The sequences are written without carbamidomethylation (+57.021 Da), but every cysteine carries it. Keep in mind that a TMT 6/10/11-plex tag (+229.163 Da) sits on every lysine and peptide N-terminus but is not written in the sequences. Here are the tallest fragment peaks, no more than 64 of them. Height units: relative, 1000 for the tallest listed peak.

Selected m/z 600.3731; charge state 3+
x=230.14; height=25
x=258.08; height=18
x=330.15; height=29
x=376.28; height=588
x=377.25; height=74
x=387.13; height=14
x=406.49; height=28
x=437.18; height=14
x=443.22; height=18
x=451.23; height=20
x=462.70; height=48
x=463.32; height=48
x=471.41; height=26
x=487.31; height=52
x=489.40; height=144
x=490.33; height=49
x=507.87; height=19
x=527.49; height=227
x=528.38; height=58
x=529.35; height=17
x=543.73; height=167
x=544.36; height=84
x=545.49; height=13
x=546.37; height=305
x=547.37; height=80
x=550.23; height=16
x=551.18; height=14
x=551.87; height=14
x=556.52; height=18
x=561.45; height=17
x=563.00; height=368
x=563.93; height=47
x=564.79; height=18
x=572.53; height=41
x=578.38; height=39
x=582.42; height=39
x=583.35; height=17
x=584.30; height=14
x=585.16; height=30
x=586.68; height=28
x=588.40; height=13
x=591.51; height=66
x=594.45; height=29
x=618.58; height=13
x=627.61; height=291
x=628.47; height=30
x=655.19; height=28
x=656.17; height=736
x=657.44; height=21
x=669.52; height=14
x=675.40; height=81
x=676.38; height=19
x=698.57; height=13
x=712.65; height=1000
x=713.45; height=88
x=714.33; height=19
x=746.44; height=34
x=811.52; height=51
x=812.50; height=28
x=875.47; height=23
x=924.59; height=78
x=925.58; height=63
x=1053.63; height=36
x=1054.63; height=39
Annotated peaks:
m/z 376.28: y1 +K
m/z 489.40: y2 +L
m/z 546.37: y3 +G
m/z 675.40: y4 +E
m/z 746.44: y5 +A
m/z 875.47: y6 +E
m/z 544.36: y8++ +VI
m/z 811.52: b5
m/z 924.59: b6 +I
m/z 462.70: b6++
m/z 1053.63: b7 +E
m/z 527.49: b7++
m/z 563.00: b8++ +A
m/z 627.61: b9++ +E
m/z 656.17: b10++ +G
m/z 712.65: b11++ +L
m/z 657.44: y4-H2O
m/z 330.15: a1
m/z 377.25: y1 13C
m/z 490.33: y2 13C
m/z 547.37: y3 13C
m/z 676.38: y4 13C
m/z 812.50: b5 13C
First choice: QILQVIEAEGLK
Reliability: 99%
Monoisotopic mass: 1798.0970 Da
Intensity explained: 77%
Bond coverage: 8 of 11
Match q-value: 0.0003
Species: Homo sapiens
Measured neutral mass: 1798.097 Da

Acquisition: Biological source: Homo sapiens. Sample details: fraction: 17. The digest was prepared with trypsin. MS instrument: Orbitrap Fusion Lumos | fragmentation: CID. Expect fragment mass errors of up to 0.5 m/z.